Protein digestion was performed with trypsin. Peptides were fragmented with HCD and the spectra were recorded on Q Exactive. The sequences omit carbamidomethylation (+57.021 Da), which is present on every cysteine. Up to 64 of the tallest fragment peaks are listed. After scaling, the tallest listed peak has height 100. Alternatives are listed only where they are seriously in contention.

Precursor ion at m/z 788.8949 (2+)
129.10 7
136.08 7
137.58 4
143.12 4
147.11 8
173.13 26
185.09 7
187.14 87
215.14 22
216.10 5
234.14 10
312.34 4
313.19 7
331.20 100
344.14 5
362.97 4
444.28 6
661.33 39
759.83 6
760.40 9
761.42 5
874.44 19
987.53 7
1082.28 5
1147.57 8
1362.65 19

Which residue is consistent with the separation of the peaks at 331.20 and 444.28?
Taking the difference yields 113.08, in agreement with leucine or isoleucine (L/I), residue mass 113.08.

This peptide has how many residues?
The peptide is 15 residues long.

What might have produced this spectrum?
TLGGTCLNVGCIPSK - 0.99

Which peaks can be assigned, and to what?
y1-H2O 129.10
y1 147.11
int PS 185.09
a2 187.14
b2 215.14
int GGT 216.10
y2 234.14
y3-H2O 313.19
y3 331.20
y4 444.28
y6 661.33
y7 760.40
y8 874.44
y9 987.53
y13 1362.65

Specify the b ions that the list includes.
b2.

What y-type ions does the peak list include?
y1, y2, y3, y4, y6, y7, y8, y9 and y13.

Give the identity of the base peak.
For m/z 331.20, the assignment is y3: the last 3 residues (PSK), charge 1+.